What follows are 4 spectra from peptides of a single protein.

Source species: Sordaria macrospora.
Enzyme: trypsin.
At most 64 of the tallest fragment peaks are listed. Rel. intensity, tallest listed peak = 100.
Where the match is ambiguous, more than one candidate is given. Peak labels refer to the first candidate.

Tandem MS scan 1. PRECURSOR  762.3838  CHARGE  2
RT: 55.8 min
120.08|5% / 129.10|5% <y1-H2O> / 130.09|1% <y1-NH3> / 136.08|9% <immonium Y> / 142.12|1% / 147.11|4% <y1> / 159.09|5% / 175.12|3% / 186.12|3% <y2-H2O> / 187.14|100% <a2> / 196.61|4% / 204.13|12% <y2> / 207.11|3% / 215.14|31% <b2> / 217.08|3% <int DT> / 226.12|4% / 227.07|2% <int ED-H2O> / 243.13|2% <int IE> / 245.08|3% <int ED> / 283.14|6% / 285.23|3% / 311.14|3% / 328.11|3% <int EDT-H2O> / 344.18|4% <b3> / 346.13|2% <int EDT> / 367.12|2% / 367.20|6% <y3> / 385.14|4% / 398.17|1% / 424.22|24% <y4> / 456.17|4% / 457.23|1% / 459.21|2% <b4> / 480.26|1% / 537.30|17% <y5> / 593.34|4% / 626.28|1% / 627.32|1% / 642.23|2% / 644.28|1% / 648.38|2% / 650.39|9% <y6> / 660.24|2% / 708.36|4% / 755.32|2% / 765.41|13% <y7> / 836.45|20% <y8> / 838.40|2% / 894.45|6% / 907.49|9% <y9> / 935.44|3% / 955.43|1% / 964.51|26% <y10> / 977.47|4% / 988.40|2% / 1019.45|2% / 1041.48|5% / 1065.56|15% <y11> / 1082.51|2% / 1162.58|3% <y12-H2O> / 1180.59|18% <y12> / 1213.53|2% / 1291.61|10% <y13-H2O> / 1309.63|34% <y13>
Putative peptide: TIEDTGAADILGYGK
Confidence: near certain, 99%

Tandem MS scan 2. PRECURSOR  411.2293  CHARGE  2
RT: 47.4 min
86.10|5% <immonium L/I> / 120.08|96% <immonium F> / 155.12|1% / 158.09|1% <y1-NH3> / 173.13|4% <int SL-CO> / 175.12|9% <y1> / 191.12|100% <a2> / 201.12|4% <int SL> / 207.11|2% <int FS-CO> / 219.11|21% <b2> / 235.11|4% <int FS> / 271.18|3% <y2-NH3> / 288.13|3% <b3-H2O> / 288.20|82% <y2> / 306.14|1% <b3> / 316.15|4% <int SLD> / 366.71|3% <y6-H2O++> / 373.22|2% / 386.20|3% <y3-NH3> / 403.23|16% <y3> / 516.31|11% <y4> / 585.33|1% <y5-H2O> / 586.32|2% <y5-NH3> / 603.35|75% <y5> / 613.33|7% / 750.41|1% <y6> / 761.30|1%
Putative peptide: AFSLDLR
Confidence: near certain, 99%

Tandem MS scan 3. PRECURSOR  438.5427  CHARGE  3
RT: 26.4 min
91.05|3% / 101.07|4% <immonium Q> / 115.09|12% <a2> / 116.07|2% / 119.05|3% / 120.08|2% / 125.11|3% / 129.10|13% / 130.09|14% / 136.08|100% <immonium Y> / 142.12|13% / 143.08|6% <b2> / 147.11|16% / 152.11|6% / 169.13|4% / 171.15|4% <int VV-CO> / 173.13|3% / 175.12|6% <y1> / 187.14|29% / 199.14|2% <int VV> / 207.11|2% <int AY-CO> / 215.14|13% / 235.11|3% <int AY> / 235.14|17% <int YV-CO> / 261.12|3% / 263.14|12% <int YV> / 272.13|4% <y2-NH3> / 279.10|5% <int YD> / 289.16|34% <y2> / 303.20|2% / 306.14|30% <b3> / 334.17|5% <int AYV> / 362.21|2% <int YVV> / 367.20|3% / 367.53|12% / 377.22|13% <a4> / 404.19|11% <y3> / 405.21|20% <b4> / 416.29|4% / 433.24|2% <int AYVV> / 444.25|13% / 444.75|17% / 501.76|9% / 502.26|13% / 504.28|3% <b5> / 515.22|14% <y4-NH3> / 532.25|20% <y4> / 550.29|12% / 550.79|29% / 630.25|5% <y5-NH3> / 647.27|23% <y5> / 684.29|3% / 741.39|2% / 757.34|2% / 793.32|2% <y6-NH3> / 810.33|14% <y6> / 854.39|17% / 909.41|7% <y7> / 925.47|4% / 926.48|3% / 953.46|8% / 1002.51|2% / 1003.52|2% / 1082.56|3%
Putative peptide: AAYVVYDQDNR
Confidence: near certain, 99%

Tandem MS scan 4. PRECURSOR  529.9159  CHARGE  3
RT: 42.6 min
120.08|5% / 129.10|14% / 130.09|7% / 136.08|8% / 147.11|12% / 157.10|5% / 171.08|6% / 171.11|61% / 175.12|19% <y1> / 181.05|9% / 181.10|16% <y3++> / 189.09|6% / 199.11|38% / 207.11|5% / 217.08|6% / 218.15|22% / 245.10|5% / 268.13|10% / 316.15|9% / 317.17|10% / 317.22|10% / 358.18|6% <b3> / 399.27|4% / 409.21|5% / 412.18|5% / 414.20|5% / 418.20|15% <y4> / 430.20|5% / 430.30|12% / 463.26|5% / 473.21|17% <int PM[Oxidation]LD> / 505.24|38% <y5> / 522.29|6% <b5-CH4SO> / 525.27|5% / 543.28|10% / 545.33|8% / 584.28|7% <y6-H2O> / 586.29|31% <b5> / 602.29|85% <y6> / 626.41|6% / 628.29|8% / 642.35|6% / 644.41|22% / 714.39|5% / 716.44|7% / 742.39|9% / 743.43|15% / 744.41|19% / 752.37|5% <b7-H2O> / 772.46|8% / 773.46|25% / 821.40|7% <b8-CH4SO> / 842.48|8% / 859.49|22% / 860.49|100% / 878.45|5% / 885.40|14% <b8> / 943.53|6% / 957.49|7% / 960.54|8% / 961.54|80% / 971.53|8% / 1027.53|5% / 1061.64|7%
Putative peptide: LPM[Oxidation]LDPSDTPSGADR
Confidence: near certain, 99%

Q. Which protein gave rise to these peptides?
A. Peptidase A1 domain-containing protein (SMACR_03889, A0A8S8ZQ20).

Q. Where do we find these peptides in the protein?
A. TIEDTGAADILGYGK (138-152), AFSLDLR (220-226), LPMLDPSDTPSGADR (252-266), AAYVVYDQDNR (386-396).

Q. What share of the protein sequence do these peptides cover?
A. They cover 9% of the protein, 48 of its 528 residues.